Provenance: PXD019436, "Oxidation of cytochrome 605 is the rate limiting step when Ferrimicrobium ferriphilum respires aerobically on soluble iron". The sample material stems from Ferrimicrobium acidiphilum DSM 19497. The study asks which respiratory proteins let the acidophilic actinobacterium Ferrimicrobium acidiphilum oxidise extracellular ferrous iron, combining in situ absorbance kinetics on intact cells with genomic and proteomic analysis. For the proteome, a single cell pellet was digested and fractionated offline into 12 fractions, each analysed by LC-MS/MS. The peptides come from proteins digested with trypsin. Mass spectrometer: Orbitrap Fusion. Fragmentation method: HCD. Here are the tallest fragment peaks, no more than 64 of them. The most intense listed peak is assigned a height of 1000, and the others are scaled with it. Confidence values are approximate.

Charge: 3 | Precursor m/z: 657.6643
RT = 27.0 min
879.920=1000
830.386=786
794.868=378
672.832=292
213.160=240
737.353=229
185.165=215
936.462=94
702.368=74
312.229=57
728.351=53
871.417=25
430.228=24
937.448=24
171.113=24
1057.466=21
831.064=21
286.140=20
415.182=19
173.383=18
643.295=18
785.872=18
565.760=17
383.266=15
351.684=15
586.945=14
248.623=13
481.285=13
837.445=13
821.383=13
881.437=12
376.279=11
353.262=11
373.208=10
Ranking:
1) VLVADEPTSELDAGNRER (prob. 90%)
Calculated mass: 1969.9705 Da; Error: +0.3 ppm; Explained intensity: 93%; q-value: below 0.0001; Species: Ferrimicrobium acidiphilum; Order taken from the database: P7-D12, A13-R18
Identified fragments:
ion	m/z
int VA	171.113
a2+	185.165
b2+	213.160
int VAD	286.140
b3+	312.229
y6++	351.684
b4+	383.266
int VADE	415.182
int PTSELD	643.295
y12++	672.832
y6+	702.368
y13-H2O++	728.351
y13++	737.353
y14++	794.868
y15-H2O++	821.383
y15++	830.386
y16++	879.920
y17++	936.462